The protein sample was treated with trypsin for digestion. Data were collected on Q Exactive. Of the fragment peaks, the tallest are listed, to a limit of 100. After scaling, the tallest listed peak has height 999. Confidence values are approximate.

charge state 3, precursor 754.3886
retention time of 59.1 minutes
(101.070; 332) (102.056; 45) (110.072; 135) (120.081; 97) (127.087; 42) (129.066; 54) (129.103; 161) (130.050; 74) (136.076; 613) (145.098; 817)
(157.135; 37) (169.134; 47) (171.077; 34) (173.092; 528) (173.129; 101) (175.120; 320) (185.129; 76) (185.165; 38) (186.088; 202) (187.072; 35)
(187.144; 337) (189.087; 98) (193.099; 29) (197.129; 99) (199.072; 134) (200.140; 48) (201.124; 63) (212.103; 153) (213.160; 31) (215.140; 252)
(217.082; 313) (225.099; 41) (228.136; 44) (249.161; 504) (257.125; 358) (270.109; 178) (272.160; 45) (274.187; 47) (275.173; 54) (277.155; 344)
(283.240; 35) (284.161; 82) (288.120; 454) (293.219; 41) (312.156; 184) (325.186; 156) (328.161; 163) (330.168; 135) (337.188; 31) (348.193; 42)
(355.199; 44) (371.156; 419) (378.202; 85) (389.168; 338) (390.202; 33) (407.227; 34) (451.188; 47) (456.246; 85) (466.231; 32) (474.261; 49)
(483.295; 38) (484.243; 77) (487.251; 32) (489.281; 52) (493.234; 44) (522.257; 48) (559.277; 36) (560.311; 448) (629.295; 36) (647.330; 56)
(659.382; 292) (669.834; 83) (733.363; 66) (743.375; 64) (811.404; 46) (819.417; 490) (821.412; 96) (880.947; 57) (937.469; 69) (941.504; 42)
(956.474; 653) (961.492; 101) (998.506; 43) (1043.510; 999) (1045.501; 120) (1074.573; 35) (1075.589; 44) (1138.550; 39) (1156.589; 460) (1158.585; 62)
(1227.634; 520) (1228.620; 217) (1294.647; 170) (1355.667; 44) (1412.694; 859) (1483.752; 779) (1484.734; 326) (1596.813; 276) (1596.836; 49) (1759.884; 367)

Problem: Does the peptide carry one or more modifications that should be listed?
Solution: The answer is yes: carbamidomethylation on C15.

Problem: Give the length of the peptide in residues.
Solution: 21 residues long.

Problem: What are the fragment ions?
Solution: 175.12 -> y1 +R, 274.19 -> y2 +V, 489.28 -> y4 +NT, 560.31 -> y5 +A, 659.38 -> y6 +V, 819.42 -> y7 +C[Carbamidomethyl], 956.47 -> y8 +H, 1043.51 -> y9 +S, 522.26 -> y9++, 1156.59 -> y10 +L, 1227.63 -> y11 +A, 1355.67 -> y12 +Q, 1412.69 -> y13 +G, 1483.75 -> y14 +A, 1596.84 -> y15 +I, 1759.88 -> y16 +Y, 173.09 -> b2 +TA, 288.12 -> b3 +D, 389.17 -> b4 +T, 669.83 -> y12-NH3++, 733.36 -> y14-H2O++, 270.11 -> b3-H2O, 371.16 -> b4-H2O, 484.24 -> b5-H2O, 145.10 -> a2, 129.07 -> internal AG, 157.14 -> internal IA-CO, 173.13 -> internal LS-CO, 185.13 -> internal IA, 186.09 -> internal GQ, 187.07 -> internal AD, 187.14 -> internal TI-CO, 189.09 -> internal DT-CO, 197.13 -> internal TI-H2O, 199.07 -> internal DT-H2O, 201.12 -> internal LS, 215.14 -> internal TI, 217.08 -> internal DT, 225.10 -> internal SH, 249.16 -> internal IY-CO, 257.13 -> internal AGQ, 272.16 -> internal ALS, 277.16 -> internal IY, 312.16 -> internal DTI-H2O, 328.16 -> internal AGQA, 330.17 -> internal DTI, 348.19 -> internal YIA, 378.20 -> internal TIY, 493.23 -> internal DTIY, 101.07 -> imm Q, 110.07 -> imm H, 136.08 -> imm Y

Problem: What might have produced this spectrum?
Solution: {"TADTIYIAGQALSHC[Carbamidomethyl]VANTVR": "99%"}

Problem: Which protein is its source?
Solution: Isochorismatase family protein (FUT82_14095, A0AAE6IW25, Treponema phagedenis), residues 192 to 212; it is shared, with other genes numbering 1.

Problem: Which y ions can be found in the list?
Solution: y1, y2, y4, y5, y6, y7, y8, y9, y10, y11, y12, y13, y14, y15 and y16.

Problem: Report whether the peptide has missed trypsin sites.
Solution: No missed sites.

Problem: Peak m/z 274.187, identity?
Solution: Peak m/z 274.187 -> y2: the last 2 residues (VR), charge 1+.